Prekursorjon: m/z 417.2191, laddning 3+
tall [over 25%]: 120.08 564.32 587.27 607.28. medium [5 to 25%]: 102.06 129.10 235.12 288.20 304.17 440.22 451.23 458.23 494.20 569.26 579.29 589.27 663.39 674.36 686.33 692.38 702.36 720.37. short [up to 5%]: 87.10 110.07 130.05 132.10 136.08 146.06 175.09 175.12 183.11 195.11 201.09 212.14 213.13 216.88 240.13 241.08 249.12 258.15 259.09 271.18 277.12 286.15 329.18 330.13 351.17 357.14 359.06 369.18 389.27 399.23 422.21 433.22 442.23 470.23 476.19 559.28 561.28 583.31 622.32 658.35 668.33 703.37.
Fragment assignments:
102.06,Imm-E
120.08,Imm-F
132.10,y1
201.09,int(EA)
240.13,b2-H2O
241.08,int(EE-H2O)
249.12,int(FE-CO)
258.15,b2
259.09,int(EE)
271.18,y2-NH3
277.12,int(FE)
286.15,int(ER)
288.20,y2
329.18,b3
330.13,int(EAE)
399.23,y3-H2O
433.22,int(FER)
440.22,b4-H2O
458.23,b4
559.28,a5
561.28,y9++
564.32,y4
569.26,b5-H2O
587.27,b5
658.35,a6
663.39,y5
668.33,b6-H2O
686.33,b6
Putative peptide: KEAEEVFERI
Reliability: high
Calculated monoisotopic mass: 1248.6350 Da | Precursor error: +0.4 ppm | Bonds covered: 8 of 9 | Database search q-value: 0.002 | Taxon: Homo sapiens | Order not fixed by the main ion series: F7-E8

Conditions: Sample source (organism): Homo sapiens. Sample details: extract: MHC class I immunoprecipitated peptides. Was there a digestion step? No, the peptides were measured without protease treatment. The instrument in this experiment was orbitrap.